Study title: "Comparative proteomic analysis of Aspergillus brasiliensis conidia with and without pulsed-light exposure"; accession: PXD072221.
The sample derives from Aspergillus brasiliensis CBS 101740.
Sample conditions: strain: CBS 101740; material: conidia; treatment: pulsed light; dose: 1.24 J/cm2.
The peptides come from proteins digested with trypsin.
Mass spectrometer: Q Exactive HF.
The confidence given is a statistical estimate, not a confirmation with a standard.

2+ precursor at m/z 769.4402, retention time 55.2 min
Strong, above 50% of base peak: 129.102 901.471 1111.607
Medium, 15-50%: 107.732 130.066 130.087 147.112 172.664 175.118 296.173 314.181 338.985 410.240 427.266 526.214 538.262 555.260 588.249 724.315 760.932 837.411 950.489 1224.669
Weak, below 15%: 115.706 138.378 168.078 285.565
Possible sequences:
1. QGKLPIPGWVDTVK [0.90]
Molecular formula: C72H116N18O19; Calculated mass: 1536.8664 Da; Explained intensity: 62%; Bond coverage: 4 of 13; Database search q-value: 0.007; Protein match: 40S ribosomal protein S19 (ASPBRDRAFT_129408, A0A1L9UFX8); Protein positions: 25-38; Precursor neutral mass: 1536.866 Da; Residues the ladder does not order: Q1-K3, P5-I6, P7-V13
Fragment assignments: y(1)-H2O 129.10 | y(1)-NH3 130.09 | y(1) 147.11 | b(2)-H2O 168.08 | b(3)-H2O 296.17 | b(3) 314.18 | b(4)-NH3 410.24 | b(4) 427.27 | precursor-NH3++ 760.93 | y(8) 901.47 | y(10) 1111.61